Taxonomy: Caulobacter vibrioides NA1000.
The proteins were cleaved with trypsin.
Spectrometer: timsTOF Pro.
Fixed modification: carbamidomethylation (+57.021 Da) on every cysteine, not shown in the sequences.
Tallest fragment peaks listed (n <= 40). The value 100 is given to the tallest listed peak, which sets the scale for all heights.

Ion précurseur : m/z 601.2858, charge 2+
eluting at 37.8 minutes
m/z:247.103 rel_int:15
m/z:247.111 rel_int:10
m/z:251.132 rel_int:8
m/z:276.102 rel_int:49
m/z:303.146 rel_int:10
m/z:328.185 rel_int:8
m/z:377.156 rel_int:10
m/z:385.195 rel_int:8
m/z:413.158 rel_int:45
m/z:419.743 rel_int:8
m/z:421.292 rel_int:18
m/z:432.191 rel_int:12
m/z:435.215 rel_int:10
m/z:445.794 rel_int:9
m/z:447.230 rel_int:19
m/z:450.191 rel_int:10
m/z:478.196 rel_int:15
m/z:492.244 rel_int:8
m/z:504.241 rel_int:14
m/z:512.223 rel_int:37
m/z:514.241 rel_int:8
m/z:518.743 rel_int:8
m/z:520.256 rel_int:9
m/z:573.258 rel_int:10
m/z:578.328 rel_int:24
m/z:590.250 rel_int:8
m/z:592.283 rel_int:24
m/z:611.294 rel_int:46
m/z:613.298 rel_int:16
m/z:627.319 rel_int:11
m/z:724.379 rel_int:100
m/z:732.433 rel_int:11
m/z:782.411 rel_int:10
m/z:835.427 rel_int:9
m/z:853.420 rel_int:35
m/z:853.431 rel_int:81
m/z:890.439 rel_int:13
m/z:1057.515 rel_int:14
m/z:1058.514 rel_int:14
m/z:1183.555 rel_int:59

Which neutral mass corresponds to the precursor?
Multiplying (m/z − 1.00728) by 2 gives a neutral mass of 1200.557 Da.

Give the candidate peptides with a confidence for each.
- GSGFELVVHPC	confident

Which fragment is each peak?
  276.102 y2
  413.158 y3
  478.196 b5
  512.223 y4
  520.256 y9-H2O 2+
  573.258 b6-H2O
  592.283 precursor-H2O 2+
  611.294 y5
  724.379 y6
  835.427 y7-H2O
  853.420 y7
  1057.515 y9
  1058.514 y9 isotope

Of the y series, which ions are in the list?
y2, y3, y4, y5, y6, y7 and y9.

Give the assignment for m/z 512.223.
The peak at m/z 512.223 is y4: the last 4 residues (VHPC), charge 1+.

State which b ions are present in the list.
b5.

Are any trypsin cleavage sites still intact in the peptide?
Missed sites: 0.